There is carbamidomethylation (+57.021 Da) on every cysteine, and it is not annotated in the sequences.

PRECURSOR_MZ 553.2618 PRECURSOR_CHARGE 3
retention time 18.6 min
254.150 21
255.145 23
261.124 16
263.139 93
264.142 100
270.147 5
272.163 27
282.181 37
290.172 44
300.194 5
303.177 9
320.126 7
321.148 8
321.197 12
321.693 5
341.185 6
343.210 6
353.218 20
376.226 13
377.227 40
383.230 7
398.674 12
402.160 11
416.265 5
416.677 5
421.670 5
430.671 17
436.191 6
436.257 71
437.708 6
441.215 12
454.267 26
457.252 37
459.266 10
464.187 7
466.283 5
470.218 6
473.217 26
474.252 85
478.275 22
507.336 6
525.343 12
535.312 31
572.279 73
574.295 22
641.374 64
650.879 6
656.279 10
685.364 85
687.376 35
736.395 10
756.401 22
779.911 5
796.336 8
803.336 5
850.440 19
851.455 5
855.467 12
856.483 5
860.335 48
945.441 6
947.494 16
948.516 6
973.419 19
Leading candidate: AGGHFGEM(ox)GLIDNAPR
Certainty: 99%
Could also be: -
Backbone bonds with an ion: 8 of 15
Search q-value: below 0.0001
Protein: Protein phosphatase/cyclic nucleotide-binding domain protein (MXAN_4398, Q1D452)
Protein positions: 337-352
Protein's organism: Myxococcus xanthus
Matched peaks:
y2-NH3 255.145
y3 343.210
b8++ 402.160
b9-H2O++ 421.670
b9++ 430.671
y4 457.252
b5 470.218
y5 572.279
b7 656.279
y6 685.364
b9-CH4SO 796.336
y8 855.467
b9 860.335
b10 973.419

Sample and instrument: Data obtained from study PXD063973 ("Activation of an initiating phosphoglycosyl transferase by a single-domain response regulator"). Source organism: Myxococcus xanthus DK 1622. Experimental condition: strain: DK1622 background; material: cells. enzyme=trypsin. Run on Orbitrap Exploris 480, fragmented with HCD.